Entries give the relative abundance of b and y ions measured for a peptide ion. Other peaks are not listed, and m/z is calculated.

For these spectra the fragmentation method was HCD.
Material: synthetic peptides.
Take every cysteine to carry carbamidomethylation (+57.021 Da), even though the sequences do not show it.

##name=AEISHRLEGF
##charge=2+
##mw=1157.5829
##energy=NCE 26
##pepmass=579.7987
[166.086, 80] y1
[201.087, 559] b2
[223.108, 80] y2
[314.171, 140] b3
[347.685, 20] b6++
[352.150, 40] y3
[379.701, 90] y6++
[401.203, 80] b4
[404.227, 50] b7++
[423.217, 280] y7++
[465.234, 30] y4
[468.749, 749] b8++
[479.759, 999] y8++
[497.259, 260] b9++
[538.262, 60] b5
[544.280, 230] y9++
[621.336, 210] y5
[694.363, 100] b6
[758.394, 340] y6
[807.447, 90] b7
[845.426, 749] y7
[936.490, 50] b8
[958.510, 330] y8
[993.511, 20] b9

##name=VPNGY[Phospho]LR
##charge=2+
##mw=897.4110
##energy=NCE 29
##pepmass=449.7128
[175.119, 40] y1
[197.128, 30] b2
[288.203, 20] y2
[400.179, 999] y6++
[531.233, 10] y3
[588.254, 180] y4
[702.297, 430] y5
[799.350, 170] y6

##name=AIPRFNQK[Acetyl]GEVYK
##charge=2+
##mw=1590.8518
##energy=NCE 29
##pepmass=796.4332
[147.113, 380] y1
[185.128, 140] b2
[310.176, 909] y2
[409.245, 270] y3
[438.282, 40] b4
[499.283, 90] b8++
[527.793, 90] b9++
[538.287, 30] y4
[592.315, 380] b10++
[595.309, 160] y5
[641.849, 120] b11++
[699.394, 90] b6
[704.373, 999] y11++
[723.380, 30] b12++
[760.915, 30] y12++
[765.414, 90] y6
[827.452, 120] b7
[893.473, 30] y7
[997.558, 230] b8
[1054.579, 80] b9
[1154.584, 30] y9
[1183.622, 829] b10
[1282.690, 839] b11
[1407.738, 180] y11
[1445.754, 380] b12

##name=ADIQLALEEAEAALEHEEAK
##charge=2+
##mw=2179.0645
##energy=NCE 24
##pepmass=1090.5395
[147.113, 110] y1
[218.150, 280] y2
[300.155, 180] b3
[347.193, 160] y3
[428.214, 470] b4
[476.235, 220] y4
[541.298, 689] b5
[612.335, 939] b6
[613.294, 380] y5
[725.419, 529] b7
[742.337, 390] y6
[784.876, 40] y14++
[820.394, 110] y15++
[854.462, 410] b8
[855.421, 420] y7
[876.936, 210] y16++
[926.458, 490] y8
[940.965, 290] y17++
[983.504, 310] b9
[997.495, 999] y9
[1017.487, 40] b19++
[1054.542, 250] b10
[1055.021, 30] y19++
[1126.537, 480] y10
[1183.584, 260] b11
[1197.575, 579] y11
[1254.621, 180] b12
[1325.658, 170] b13
[1326.617, 709] y12
[1438.742, 40] b14
[1455.660, 779] y13
[1567.785, 30] b15
[1568.744, 619] y14
[1639.781, 559] y15
[1704.844, 70] b16
[1752.865, 160] y16
[1833.886, 60] b17
[1880.924, 20] y17
[1962.929, 60] b18

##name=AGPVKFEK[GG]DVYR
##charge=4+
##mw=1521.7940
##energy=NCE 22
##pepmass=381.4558
[129.066, 150] b2
[175.119, 30] y1
[325.187, 10] b4
[338.182, 170] y2
[397.711, 20] y5++
[433.235, 10] y9+++
[437.251, 100] y3
[465.586, 999] y10+++
[484.593, 200] y11+++
[535.767, 30] y7++
[552.278, 110] y4
[599.814, 140] y8++
[649.349, 190] y9++
[697.875, 10] y10++
[794.416, 10] y5
[1070.526, 20] y7

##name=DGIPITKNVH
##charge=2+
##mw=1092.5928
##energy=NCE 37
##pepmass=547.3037
[156.077, 699] y1
[173.056, 100] b2
[255.145, 100] y2
[286.140, 80] b3
[299.669, 30] y5++
[356.211, 60] y6++
[369.188, 260] y3
[383.193, 30] b4
[404.737, 999] y7++
[461.279, 20] y8++
[497.283, 160] y4
[598.331, 719] y5
[711.415, 220] y6
[808.468, 509] y7
[839.462, 20] b8

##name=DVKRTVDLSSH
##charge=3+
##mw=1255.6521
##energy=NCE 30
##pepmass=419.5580
[156.077, 719] y1
[215.103, 80] b2
[222.116, 20] y4++
[243.109, 180] y2
[300.677, 30] b5++
[330.141, 200] y3
[350.211, 110] b6++
[407.725, 100] b7++
[443.225, 210] y4
[457.738, 190] y8++
[464.267, 30] b8++
[507.783, 30] b9++
[521.786, 999] y9++
[558.252, 190] y5
[571.320, 70] y10++
[600.346, 150] b5
[657.320, 20] y6
[699.415, 60] b6
[758.368, 20] y7
[814.442, 50] b7

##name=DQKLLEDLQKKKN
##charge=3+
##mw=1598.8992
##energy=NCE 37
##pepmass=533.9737
[133.061, 999] y1
[244.093, 370] b2
[259.176, 20] y4++
[261.156, 310] y2
[323.206, 40] y5++
[372.188, 90] b3
[379.748, 320] y6++
[389.251, 250] y3
[421.716, 20] b7++
[437.261, 140] y7++
[485.272, 280] b4
[501.783, 170] y8++
[517.346, 330] y4
[558.325, 390] y9++
[598.356, 100] b5
[614.867, 360] y10++
[645.404, 130] y5
[678.914, 290] y11++
[727.398, 70] b6
[734.430, 30] b12++
[758.488, 70] y6
[842.425, 110] b7
[873.515, 110] y7
[955.509, 10] b8
[1002.558, 110] y8
[1115.642, 60] y9
[1228.726, 10] y10